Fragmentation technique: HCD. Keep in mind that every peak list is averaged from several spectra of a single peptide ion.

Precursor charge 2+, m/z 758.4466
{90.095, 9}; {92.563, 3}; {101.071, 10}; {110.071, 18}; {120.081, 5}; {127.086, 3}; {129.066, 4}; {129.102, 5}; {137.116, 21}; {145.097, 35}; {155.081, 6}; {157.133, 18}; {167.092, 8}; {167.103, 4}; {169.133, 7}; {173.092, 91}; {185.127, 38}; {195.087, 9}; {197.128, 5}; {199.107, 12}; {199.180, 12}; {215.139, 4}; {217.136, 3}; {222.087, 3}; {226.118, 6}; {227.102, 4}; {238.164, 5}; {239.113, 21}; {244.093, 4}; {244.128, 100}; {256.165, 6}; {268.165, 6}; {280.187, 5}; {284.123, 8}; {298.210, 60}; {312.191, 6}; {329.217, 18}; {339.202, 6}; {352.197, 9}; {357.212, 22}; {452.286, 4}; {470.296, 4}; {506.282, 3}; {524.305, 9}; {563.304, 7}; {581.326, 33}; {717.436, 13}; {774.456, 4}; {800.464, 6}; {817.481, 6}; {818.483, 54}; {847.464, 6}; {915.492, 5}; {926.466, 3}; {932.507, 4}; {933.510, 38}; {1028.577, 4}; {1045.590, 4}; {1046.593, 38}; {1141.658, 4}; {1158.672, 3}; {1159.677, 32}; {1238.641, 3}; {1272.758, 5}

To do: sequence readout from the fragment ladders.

The uncharged mass of the precursor at m/z 758.4466 (2+) is 1514.879 Da.

From the C-terminus, the y series, with water plus one proton (19.018) as its origin:
y1 185.127: +166.109 = R(+10.01)
y2 298.210: +113.083 = L/I
y4 524.305: +226.095 = perhaps E + P (order unknown)
y5 581.326: +57.021 = G
y6 717.436: +136.110 = K(+8.01)
y7 818.483: +101.047 = T
y8 933.510: +115.027 = D
y9 1046.593: +113.083 = L/I
y10 1159.677: +113.084 = L/I
y11 1272.758: +113.081 = L/I
Step from the last y ion to MH+: 243.13 = perhaps D + K, or R + S (order unknown)

b-ion ladder, read starting at the N-terminus, from a single proton (1.007):
b2 173.092: +172.085 = perhaps A + T (order unknown)
b3 244.128: +71.036 = A
b4 357.212: +113.084 = L/I
b5 470.296: +113.084 = L/I

Result: [172.085]ALLLDTK(+8)G[226.095]LR(+10), incomplete where a mass is shown. Read L as L or I.

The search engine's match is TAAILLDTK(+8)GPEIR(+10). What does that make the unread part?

Gap 172.085 -> TA (172.085)
Gap 226.095 -> PE (226.095)
The whole peptide comes to 1514.879 Da, against 1514.879 measured.

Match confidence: 0.99
Fragment assignments: 145.097 a2; 155.081 b2-H2O; 173.092 b2; 185.127 y1; 199.107 int(PE-CO); 226.118 b3-H2O; 227.102 int(PE); 238.164 int(TK(+8)); 244.128 b3; 256.165 int(AAI); 284.123 int(GPE); 298.210 y2; 329.217 a4; 339.202 b4-H2O; 357.212 b4; 452.286 b5-H2O; 470.296 b5; 524.305 y4; 581.326 y5; 717.436 y6; 818.483 y7; 915.492 y8-H2O; 933.510 y8; 1028.577 y9-H2O; 1046.593 y9; 1141.658 y10-H2O; 1159.677 y10; 1272.758 y11